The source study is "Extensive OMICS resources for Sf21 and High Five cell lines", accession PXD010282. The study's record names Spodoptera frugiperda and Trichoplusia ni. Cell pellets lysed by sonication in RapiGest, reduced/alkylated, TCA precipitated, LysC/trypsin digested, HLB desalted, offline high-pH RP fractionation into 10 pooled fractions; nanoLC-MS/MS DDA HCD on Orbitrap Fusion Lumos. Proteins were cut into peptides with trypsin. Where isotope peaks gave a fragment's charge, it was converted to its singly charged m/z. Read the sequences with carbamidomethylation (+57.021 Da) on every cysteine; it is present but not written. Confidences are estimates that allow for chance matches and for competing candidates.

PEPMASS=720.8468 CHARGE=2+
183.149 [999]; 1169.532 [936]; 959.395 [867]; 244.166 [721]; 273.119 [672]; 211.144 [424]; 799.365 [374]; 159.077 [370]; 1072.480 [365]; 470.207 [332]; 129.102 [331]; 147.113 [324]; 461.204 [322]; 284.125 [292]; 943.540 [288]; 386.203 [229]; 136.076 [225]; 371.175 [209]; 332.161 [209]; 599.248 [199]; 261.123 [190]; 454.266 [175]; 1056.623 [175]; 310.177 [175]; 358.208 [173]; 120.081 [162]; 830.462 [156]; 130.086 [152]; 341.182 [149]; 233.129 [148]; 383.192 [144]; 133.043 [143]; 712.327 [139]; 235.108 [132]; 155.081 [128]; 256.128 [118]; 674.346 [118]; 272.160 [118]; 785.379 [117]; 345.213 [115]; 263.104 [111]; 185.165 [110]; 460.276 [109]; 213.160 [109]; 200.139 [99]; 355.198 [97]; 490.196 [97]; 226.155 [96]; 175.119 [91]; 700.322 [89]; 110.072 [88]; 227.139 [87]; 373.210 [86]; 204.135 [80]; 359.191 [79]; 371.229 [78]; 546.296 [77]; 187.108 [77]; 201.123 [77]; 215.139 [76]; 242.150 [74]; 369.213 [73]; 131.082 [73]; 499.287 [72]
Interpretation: TGIPLCSLECYK [0.99]
Modified residues: only the fixed ones; Molecular formula: C62H101N15O20S2; Mass error: +0.1 ppm; Intensity explained: 45%; Bonds covered: 10 of 11; Measured neutral mass: 1439.679 Da
Assignments: 129.10 y1-H2O+, 130.09 y1-NH3+, 131.08 a2+, 133.04 immonium C(cam), 136.08 immonium Y, 147.11 y1+, 159.08 b2+, 244.17 a3+, 272.16 b3+, 310.18 y2+, 369.21 b4+, 371.18 internal-PLC, 470.21 y3+, 490.20 internal-CSLE, 599.25 y4+, 712.33 y5+, 799.37 y6+, 959.40 y7+, 1072.48 y8+, 1169.53 y9+